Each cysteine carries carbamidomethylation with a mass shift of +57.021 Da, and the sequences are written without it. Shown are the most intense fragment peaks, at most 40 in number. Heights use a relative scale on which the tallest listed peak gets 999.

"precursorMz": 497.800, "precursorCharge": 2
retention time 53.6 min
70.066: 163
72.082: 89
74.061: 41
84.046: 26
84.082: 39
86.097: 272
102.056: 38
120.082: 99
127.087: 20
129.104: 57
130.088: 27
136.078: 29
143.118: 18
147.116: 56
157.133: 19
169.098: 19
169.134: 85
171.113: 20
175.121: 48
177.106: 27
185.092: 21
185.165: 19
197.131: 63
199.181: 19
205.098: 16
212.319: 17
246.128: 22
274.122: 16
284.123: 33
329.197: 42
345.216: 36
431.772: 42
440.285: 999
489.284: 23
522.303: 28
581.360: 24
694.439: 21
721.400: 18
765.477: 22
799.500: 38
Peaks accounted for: 175.121 [y1]; 329.197 [y3]; 440.285 [y8^2]; 284.123 [b3]; 581.360 [y5-NH3]; 694.439 [y6-NH3]; 765.477 [y7-NH3]; 431.772 [y8-NH3^2]; 185.092 [a2]; 489.284 [prec-NH3^2]; 169.098 [internal PA]; 70.066 [imm. P]; 86.097 [imm. L/I]
Interpretation: DPALLRPGR
Chance of being right: 35%
Alternative assignments: DPAILRPGR 35%; DPALIRPGR 10%; none of these 20%
Observed mass: 993.585 Da

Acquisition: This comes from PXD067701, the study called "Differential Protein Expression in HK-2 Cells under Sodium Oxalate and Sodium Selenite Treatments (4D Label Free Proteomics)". organism=Homo sapiens. Recorded for this sample: strain: HK-2; material: cells; treatment: sodium oxalate. Enzymatic digestion was performed using trypsin. For these measurements the instrument was Q Exactive and fragmentation was done by HCD.